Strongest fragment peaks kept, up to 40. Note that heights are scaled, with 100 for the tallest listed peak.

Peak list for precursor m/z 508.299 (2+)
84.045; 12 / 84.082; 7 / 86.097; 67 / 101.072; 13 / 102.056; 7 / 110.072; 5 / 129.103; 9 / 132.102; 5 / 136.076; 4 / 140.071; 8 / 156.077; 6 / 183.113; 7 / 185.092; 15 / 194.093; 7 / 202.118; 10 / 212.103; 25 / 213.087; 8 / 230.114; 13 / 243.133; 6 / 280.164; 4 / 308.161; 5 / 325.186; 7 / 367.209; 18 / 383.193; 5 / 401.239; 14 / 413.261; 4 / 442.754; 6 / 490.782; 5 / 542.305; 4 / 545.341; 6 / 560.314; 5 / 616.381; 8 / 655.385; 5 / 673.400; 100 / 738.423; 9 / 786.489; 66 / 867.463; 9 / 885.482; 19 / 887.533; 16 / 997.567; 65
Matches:
1) QTIGARKEL (prob. 99%)
Calculated mass: 1014.5822 Da
Intensity explained: 68%
From protein: eIF5-mimic protein 2 (BZW1, Q7L1Q6)
Protein positions: 249-257
Protein's organism: Homo sapiens
Stretches of unproven order: R6-E8
Peak assignments:
mz,ion
132.102,y1
545.341,y4
616.381,y5
673.400,y6
786.489,y7
887.533,y8
230.114,b2
442.754,b8^2+
243.133,y2-H2O
655.385,y6-H2O
212.103,b2-H2O
213.087,b2-NH3
325.186,b3-H2O
383.193,b4-NH3
738.423,b7-NH3
867.463,b8-NH3
101.072,a1
202.118,a2
413.261,internal-GARK
84.045,immonium E-H2O
84.082,immonium K-NH3
86.097,immonium L/I
102.056,immonium E

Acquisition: Organism of origin: Homo sapiens. A protease was not used on the sample before the peptides were measured. Tandem mass spectra were obtained on orbitrap.